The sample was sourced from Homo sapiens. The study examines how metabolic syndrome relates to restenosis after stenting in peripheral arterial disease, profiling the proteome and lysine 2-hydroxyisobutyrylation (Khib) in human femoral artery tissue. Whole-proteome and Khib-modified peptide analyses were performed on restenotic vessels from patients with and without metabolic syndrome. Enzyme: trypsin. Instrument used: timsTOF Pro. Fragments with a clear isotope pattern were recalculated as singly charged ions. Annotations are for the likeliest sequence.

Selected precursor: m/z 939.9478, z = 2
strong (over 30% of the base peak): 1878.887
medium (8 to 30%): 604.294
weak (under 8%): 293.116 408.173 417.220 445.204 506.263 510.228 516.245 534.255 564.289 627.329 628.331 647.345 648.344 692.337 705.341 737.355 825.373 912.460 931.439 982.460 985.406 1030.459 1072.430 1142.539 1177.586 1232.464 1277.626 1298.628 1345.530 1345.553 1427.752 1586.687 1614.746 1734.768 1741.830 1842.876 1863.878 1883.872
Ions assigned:
510.23	b4
737.36	b7
931.44	precursor-NH3^2
1142.54	y9
1298.63	y11
1741.83	y15
1878.89	precursor
Candidate peptides:
1) HKEDAGVIC(cam)SEFMSLR, 90%
Formula: C79H127N23O26S2
Precursor error: +2.5 ppm
Cleavages seen: 4 of 15
Protein match: Scavenger receptor cysteine-rich type 1 protein M130 (CD163, Q86VB7)